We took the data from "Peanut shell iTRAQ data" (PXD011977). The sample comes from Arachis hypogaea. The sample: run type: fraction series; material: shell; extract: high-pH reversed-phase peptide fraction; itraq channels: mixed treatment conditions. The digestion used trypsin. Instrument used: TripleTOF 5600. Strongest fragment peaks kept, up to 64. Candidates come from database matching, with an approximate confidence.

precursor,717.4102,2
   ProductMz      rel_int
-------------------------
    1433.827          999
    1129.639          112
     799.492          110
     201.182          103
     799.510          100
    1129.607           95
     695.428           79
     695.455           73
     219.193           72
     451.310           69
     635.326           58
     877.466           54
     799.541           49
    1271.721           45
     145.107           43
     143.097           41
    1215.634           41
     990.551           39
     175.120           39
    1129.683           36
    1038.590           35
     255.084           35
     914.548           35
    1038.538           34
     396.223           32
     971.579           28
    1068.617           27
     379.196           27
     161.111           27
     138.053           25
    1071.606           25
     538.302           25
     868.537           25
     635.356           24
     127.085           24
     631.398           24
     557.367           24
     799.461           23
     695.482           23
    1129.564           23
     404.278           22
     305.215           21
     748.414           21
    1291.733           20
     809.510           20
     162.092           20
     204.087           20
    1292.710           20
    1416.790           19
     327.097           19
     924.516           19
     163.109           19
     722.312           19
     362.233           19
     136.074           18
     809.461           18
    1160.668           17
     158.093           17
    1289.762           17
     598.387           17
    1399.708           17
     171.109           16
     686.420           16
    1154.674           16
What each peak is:
y1-NH3: 158.093
y1: 175.120
whole tag: 305.215
b1: 362.233
y5: 557.367
b4: 635.326
y6: 686.420
b5: 748.414
y7: 799.510
b6: 877.466
y8: 914.548
b7: 990.551
b8-H2O: 1071.606
b9: 1160.668
parent: 1433.827
Best match: (itraq8)-GTGN(deam)LELVAVR
Confidence in the match: high
Formula: C55[13C]7H108N17[15N]O20
Error: -9.3 ppm
Bonds covered: 8 of 10
Stretches of unproven order: T2-G3, V8-A9